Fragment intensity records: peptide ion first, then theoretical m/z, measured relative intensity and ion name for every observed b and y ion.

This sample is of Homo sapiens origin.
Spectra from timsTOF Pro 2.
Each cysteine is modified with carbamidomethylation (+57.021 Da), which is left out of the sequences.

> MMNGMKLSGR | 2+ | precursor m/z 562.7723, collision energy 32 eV
319.172	57	y3
377.131	24	b3
432.257	39	y4
434.153	33	b4
560.352	100	y5
691.392	30	y6
748.413	19	y7
862.456	40	y8
993.497	30	y9

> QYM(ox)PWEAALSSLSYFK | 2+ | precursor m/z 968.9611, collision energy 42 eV
292.129	34	b2
439.165	47	b3
457.245	38	y3
536.217	91	b4
544.277	100	y4
657.361	68	y5
722.297	16	b5
744.393	28	y6
831.425	51	y7
851.339	35	b6
944.509	35	y8
993.413	38	b8
1015.546	53	y9
1086.583	86	y10
1215.626	49	y11
1401.705	14	y12
1498.758	16	y13
1645.793	81	y14

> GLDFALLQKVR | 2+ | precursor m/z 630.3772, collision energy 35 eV
530.341	100	y4
643.425	33	y5
756.509	32	y6
827.546	48	y7
974.615	18	y8
1089.641	34	y9